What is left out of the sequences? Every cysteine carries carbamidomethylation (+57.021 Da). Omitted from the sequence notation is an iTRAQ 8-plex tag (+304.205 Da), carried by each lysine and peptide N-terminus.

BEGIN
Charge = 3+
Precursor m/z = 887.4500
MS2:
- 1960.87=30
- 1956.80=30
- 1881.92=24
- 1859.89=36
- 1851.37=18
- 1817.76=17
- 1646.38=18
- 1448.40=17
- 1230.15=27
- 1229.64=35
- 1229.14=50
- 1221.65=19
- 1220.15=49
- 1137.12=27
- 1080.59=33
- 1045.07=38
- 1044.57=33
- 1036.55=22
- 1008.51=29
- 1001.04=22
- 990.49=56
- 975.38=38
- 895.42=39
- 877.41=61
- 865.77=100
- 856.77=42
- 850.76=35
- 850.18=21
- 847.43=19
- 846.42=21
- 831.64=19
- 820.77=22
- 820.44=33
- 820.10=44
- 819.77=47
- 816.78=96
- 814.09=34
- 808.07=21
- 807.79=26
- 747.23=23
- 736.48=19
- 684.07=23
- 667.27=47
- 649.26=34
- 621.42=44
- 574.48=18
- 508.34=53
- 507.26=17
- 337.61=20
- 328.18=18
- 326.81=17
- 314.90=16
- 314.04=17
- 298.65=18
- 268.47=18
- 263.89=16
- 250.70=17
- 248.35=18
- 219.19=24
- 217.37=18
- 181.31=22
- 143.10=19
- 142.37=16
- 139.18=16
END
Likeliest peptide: unidentified
Precursor neutral mass: 2659.328 Da

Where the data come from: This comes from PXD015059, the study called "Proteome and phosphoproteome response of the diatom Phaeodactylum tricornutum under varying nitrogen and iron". Species sampled: Phaeodactylum tricornutum. Conditions of this sample: material: cells; fraction: fraction 2. Measured on LTQ Orbitrap Velos. Fragment tolerance: 0.5 m/z.